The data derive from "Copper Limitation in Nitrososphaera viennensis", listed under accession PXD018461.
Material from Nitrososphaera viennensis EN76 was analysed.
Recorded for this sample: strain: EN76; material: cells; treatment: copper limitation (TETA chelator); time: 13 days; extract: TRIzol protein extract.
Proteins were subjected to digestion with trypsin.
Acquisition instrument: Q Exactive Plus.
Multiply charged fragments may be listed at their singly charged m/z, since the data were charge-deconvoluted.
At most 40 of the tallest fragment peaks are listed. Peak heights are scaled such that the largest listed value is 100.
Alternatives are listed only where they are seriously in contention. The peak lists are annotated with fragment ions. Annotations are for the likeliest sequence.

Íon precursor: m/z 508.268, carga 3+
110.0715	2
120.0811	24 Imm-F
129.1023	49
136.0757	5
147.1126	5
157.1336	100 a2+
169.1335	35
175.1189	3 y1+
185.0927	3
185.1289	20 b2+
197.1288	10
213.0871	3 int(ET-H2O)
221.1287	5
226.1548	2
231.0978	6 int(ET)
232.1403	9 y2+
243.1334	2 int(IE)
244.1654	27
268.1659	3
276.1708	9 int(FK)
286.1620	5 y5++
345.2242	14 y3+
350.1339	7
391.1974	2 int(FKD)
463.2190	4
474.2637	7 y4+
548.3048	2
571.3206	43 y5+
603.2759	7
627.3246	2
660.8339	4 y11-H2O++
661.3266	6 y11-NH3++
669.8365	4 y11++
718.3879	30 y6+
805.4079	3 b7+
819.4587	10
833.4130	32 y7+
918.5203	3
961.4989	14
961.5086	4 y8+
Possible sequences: {"AIETFKDFPEIGR": "almost certain"}
Modified residues: none; Elemental formula: C70H107N17O21; Explained intensity: 63%; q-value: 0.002; Measured neutral mass: 1521.782 Da; Cleavage: one end was not made by the enzyme; Order not shown by the fragments: A1-I2, E3-F5